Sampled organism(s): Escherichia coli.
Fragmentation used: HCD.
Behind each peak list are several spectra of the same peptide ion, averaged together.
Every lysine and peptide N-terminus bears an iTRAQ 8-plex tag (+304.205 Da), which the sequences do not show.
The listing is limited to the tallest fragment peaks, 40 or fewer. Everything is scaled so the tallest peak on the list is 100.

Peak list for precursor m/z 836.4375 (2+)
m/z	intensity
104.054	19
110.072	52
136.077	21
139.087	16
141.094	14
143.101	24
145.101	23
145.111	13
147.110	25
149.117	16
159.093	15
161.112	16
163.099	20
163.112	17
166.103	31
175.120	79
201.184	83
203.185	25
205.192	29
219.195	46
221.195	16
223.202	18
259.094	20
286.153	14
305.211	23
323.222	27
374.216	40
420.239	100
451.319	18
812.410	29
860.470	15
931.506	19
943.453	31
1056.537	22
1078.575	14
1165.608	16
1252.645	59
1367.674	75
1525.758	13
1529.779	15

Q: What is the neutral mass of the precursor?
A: It comes to 1670.860 Da, via (m/z − 1.00728) × 2.

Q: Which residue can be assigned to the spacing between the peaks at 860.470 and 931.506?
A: The gap amounts to 71.036; the matching residue is alanine (A) at residue mass 71.037.

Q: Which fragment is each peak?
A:
mz,ion
104.054,M immonium
175.120,y1
286.153,y2-17
305.211,intact tag
374.216,y3
420.239,b1
812.410,b5
860.470,y7
931.506,y8
943.453,b6
1056.537,b7
1078.575,y9
1165.608,y10
1252.645,y11

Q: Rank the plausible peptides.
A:
- DSSFAMLLEAQR (0.99)

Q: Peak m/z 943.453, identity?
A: m/z 943.453, ion b6, the first 6 residues (DSSFAM), charge 1+.

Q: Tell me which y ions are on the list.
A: y1, y3, y7, y8, y9, y10 and y11.

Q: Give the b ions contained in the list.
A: b1, b5, b6 and b7.